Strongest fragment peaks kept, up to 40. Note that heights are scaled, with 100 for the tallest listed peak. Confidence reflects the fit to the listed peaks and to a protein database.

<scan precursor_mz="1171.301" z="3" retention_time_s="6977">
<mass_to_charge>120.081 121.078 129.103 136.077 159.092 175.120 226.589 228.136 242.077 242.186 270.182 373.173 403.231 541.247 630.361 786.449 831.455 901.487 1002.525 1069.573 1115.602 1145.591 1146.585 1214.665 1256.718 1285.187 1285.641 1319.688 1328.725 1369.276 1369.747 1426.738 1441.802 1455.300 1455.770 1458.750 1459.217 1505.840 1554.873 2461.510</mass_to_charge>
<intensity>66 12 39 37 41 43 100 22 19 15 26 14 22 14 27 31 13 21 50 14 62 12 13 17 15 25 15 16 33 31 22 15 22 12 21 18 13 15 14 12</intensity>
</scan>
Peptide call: GVLYVDEINLLDEGISNLLLNVLTDGVNIVER
Estimated probability: 0.90
Modified residues: none; Molecular formula: C156H259N39O52; Calculated monoisotopic mass: 3510.8821 Da; Share of listed intensity explained: 48%; Bond coverage: 12 of 31; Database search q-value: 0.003; Neutral mass: 3510.881 Da; Order not fixed by the main ion series: G1-L3, Y4-L18, G26-V27, N28-I29, V30-E31
Interpreted peaks: 1115.602 -> y10; 1002.525 -> y9; 175.120 -> y1; 129.103 -> a2; 136.077 -> Y immonium; 1328.725 -> y12; 786.449 -> y7; 630.361 -> y5; 270.182 -> b3; 403.231 -> y3; 228.136 -> IN internal; 1441.802 -> y13; 901.487 -> y8; 1214.665 -> y11; 242.186 -> a3; 373.173 -> TDGV internal; 1554.873 -> y14

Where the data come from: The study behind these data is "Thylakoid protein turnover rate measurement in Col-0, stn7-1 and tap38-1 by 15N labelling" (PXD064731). The material is from Arabidopsis thaliana. Conditions of this sample: strain: Col-0; genotype: wild type; treatment: 15N metabolic labelling. The proteins had been digested by trypsin. The measurements used Orbitrap Exploris 240 as the mass spectrometer and HCD for fragmentation.